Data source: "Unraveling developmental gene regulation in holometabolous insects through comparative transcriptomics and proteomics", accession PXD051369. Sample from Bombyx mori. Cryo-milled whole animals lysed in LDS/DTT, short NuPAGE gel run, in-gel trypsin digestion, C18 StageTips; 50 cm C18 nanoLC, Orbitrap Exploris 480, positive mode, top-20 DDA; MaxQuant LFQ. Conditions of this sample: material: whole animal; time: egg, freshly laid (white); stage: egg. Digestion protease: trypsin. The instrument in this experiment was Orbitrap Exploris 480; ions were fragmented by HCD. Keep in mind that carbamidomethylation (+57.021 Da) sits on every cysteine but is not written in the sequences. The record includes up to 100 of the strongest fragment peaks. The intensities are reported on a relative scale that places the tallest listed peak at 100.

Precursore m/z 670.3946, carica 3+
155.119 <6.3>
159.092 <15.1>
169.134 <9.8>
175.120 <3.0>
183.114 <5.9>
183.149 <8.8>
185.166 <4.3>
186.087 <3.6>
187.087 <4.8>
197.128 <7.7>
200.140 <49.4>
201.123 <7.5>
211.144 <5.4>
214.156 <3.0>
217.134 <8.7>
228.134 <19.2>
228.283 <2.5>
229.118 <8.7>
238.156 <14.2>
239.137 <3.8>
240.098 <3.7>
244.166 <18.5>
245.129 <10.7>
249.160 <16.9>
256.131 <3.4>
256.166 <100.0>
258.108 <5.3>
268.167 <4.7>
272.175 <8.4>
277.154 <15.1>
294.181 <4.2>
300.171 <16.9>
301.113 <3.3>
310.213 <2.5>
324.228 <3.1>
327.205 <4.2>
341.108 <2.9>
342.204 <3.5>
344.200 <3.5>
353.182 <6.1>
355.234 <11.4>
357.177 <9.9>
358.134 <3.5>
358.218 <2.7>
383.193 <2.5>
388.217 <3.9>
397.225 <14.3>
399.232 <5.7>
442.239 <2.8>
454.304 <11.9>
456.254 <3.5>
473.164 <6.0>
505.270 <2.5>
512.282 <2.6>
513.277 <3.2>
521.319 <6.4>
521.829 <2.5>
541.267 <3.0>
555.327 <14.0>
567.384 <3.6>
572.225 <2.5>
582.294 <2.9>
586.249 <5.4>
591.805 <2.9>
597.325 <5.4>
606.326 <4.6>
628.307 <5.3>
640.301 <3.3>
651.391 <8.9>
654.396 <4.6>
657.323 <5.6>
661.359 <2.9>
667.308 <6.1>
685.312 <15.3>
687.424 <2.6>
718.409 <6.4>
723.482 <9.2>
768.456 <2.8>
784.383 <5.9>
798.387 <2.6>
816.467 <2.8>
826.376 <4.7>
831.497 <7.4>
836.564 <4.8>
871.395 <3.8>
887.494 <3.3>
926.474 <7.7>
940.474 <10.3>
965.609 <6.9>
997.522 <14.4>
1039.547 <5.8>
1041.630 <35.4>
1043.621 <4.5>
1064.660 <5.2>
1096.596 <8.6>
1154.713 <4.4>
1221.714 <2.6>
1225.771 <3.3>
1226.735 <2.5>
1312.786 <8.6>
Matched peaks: y6 (718.409) | y7 +L (831.497) | y9 +PI (1041.630) | y9++ (521.319) | y10 +L (1154.713) | y11 +A (1225.771) | y12 +S (1312.786) | b2 +NI (228.134) | b3 +V (327.205) | y14-H2O++ (768.456) | a2 (200.140)
What it could be:
* NIVEQISALPILSNLKEK: 0.99
Elemental formula: C90H157N23O28
Monoisotopic mass: 2008.1568 Da
Precursor error: +2.6 ppm
Share of listed intensity explained: 18%
Bond coverage: 8 of 17
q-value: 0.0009
Precursor neutral mass: 2008.162 Da
Order taken from the database: N1-I2, E4-I6, P10-I11, S13-K18